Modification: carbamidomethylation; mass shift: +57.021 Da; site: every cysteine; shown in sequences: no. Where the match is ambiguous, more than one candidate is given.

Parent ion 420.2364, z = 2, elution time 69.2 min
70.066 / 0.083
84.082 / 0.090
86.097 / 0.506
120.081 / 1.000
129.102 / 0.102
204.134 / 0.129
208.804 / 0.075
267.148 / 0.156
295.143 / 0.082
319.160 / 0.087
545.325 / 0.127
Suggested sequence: FFILDGK
ID confidence: 0.98
PTMs: none | Precursor mass error: -0.8 ppm | Share of listed intensity explained: 94% | Cleavages seen: 3 of 6 | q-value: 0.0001 | Species: Streptococcus mutans
Annotated peaks:
70.066 / 0.083 "n/a"
84.082 / 0.090 "imm K-NH3"
86.097 / 0.506 "imm L/I"
120.081 / 1.000 "imm F"
129.102 / 0.102 "y1-H2O"
204.134 / 0.129 "y2"
208.804 / 0.075 "n/a"
267.148 / 0.156 "a2"
295.143 / 0.082 "b2"
319.160 / 0.087 "y3"
545.325 / 0.127 "y5"

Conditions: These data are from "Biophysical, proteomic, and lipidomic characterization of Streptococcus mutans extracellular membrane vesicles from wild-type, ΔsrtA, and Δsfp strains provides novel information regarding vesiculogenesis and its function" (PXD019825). Sample species: Streptococcus mutans serotype C. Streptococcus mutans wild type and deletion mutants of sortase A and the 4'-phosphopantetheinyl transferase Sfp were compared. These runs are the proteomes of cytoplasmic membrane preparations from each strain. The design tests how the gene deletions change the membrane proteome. Conditions of this sample: material: cytoplasmic membrane; medium: Terleckyj defined medium; genotype: sfp deletion. The protease here was trypsin. The instrument in this experiment was Q Exactive HF.